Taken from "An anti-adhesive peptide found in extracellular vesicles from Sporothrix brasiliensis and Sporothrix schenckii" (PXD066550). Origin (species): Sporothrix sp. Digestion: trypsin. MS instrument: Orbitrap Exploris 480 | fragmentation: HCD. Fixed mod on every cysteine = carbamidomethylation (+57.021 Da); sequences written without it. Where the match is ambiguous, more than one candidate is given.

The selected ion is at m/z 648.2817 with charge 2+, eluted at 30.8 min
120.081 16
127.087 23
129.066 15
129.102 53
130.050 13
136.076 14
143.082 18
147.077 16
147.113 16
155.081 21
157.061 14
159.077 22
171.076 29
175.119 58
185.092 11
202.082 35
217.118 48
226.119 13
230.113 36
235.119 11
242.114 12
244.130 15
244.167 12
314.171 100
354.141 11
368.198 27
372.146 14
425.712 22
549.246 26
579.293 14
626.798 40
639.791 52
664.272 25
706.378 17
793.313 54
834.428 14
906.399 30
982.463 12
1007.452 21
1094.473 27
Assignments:
175.119	y1
793.313	y6
202.082	b2
906.399	y7
1094.473	y9
549.246	y4
664.272	y5
1007.452	y8
Peptide: SNSTIEDVCDR (prob. 0.99)
Elemental formula: C49H82N16O23S; Calculated mass: 1294.5459 Da; Mass error: +2.2 ppm; Share of listed intensity explained: 27%; Order not fixed by the main ion series: S1-N2, V8-D10